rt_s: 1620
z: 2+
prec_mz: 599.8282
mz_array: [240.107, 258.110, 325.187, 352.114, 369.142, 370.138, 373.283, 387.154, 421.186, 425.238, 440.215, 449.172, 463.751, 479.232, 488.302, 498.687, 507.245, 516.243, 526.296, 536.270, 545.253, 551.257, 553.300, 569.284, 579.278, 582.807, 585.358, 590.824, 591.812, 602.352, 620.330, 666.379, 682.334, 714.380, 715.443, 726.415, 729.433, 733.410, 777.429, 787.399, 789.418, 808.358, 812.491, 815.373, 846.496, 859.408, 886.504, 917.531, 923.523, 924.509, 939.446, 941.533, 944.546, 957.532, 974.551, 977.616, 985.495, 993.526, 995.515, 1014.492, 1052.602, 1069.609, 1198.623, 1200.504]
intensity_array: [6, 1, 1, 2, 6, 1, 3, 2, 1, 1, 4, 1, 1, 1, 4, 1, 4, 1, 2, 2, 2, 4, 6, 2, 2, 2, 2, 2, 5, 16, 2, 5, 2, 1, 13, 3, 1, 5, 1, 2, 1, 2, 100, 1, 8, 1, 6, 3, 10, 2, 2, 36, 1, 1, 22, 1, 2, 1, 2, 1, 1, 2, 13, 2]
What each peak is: y3 +LIK at 373.283, y4 +D at 488.302, y5 +N at 602.352, y6 +L at 715.443, y7 +P at 812.491, y8 +E at 941.533, y9 +Q at 1069.609, b2 +EQ at 258.110, b3 +E at 387.154, b8 at 939.446, y8-H2O at 923.523, y8-NH3 at 924.509, y9-H2O++ at 526.296, b3-H2O at 369.142, b5-H2O at 579.278, b7-H2O at 808.358, parent-H2O++ at 590.824, internal PLN at 325.187, internal PLND at 440.215, internal PLNDL at 553.300
Sequences that fit:
* EQEPLNDLIK: probable, 90%
Modified residues: none | Molecular formula: C52H87N13O19 | Calculated monoisotopic mass: 1197.6241 Da | Error: +14.8 ppm | Share of listed intensity explained: 62% | Bonds covered: 8 of 9 | Protein: MOB kinase activator 1 B (AM587_10010404, W2GCJ7) | Position in protein: 198-207 | Measured neutral mass: 1197.642 Da | Residues the ladder does not order: I9-K10

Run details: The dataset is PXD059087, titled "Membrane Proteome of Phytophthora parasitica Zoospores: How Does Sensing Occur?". Sample origin: Phytophthora nicotianae. Experimental condition: material: zoospore flagella membrane fraction; time: zoospore stage; medium: V8 liquid medium, then 2% water agar for 7 days, zoospores released in water; extract: membrane-enriched (Mem-PER), SDS-PAGE gel band in-gel tryptic digest. Proteins were digested with trypsin. Source instrument: timsTOF Pro.